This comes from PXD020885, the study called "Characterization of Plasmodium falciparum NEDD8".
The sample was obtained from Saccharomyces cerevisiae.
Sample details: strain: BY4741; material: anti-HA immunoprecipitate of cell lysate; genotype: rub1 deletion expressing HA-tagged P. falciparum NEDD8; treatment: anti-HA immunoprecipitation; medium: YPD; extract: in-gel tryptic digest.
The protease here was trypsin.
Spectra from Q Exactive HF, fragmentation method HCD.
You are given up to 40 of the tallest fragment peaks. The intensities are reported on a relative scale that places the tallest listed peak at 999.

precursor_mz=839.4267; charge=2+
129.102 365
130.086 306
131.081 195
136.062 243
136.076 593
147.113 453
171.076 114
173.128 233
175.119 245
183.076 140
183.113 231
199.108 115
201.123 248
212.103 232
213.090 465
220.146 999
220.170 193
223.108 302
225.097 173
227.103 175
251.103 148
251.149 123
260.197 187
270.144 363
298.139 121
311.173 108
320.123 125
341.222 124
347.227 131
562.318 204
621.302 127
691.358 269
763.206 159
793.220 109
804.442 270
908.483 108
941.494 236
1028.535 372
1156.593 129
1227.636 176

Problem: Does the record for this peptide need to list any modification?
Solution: Negative.

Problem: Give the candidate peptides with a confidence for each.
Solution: LSSYAQSHLENTSIK [99%]

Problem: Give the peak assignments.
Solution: 136.076 imm. Y, 147.113 y1+, 1028.535 y9+, 129.102 y1-H2O+, 270.144 b3-H2O+, 130.086 y1-NH3+, 223.108 internal SY-CO, 804.442 y7+, 691.358 y6+, 201.123 b2+, 941.494 y8+, 173.128 a2+, 183.113 b2-H2O+, 562.318 y5+, 260.197 y2+, 1227.636 y11+, 225.097 internal SH, 251.103 internal SY, 347.227 y3+, 1156.593 y10+, 251.149 internal HL

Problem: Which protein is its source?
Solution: Rotenone-insensitive NADH-ubiquinone oxidoreductase, mitochondrial (NDI1, P32340), residues 285 to 299.

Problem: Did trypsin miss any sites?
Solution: None were missed.

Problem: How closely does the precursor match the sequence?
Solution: Theoretical m/z 839.4258; mass error +1.1 ppm.

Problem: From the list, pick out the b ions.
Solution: b2.